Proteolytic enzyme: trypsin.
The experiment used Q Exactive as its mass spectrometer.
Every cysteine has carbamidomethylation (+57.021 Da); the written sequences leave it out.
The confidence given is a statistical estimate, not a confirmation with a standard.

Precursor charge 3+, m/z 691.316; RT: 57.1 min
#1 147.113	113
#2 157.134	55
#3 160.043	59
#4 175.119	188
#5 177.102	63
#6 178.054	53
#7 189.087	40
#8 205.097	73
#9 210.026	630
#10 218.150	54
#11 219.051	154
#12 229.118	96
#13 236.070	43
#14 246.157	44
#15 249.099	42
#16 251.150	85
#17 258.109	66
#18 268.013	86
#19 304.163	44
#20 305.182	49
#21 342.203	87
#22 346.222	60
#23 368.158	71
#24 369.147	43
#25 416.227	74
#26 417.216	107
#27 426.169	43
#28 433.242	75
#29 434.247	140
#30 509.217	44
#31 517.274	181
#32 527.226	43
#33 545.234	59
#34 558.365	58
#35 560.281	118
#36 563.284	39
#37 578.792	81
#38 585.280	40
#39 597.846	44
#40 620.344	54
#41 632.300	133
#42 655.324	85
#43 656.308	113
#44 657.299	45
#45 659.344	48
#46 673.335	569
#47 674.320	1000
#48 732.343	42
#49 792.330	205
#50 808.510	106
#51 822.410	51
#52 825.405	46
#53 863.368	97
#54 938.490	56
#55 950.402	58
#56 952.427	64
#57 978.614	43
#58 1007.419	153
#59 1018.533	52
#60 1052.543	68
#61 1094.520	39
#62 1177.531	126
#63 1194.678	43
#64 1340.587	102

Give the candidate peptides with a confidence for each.
- FGYVQHYGLGSACDNVER (confidence 99%)

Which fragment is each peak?
175.119 is y1 | 304.163 is y2 | 517.274 is y4 | 632.300 is y5 | 792.330 is y6 | 863.368 is y7 | 950.402 is y8 | 1007.419 is y9 | 1177.531 is y11 | 1340.587 is y12 | 205.097 is b2 | 368.158 is b3 | 732.343 is b6 | 952.427 is b8 | 177.102 is a2